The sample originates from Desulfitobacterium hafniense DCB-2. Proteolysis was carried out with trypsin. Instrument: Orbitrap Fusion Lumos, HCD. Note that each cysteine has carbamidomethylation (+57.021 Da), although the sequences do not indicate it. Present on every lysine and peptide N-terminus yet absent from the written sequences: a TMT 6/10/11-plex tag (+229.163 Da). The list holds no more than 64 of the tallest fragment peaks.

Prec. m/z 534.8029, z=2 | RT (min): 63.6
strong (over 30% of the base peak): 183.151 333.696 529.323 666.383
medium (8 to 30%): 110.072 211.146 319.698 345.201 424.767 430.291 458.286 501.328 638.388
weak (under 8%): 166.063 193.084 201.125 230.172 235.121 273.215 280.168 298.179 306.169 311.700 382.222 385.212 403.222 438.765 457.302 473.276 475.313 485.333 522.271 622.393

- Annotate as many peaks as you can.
  529.32: b3
666.38: b4
183.15: int. PI-CO
333.70: b4^2
638.39: a4
458.29: b2
110.07: H immonium
345.20: b1
211.15: int. PI
430.29: a2
501.33: a3
298.18: int. PIS
403.22: y4
382.22: b5^2
201.13: int. IS
235.12: int. HP
193.08: y2
230.17: tag ion
280.17: int. PIS-H2O
438.77: b6^2
385.21: y4-H2O
473.28: b7-H2O^2
306.17: y3
522.27: y5-H2O

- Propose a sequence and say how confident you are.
  #1 DIAHPISS (confidence 0.99)

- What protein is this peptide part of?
  Putative septation protein SpoVG (spoVG, B8FY54), residues 59 to 66.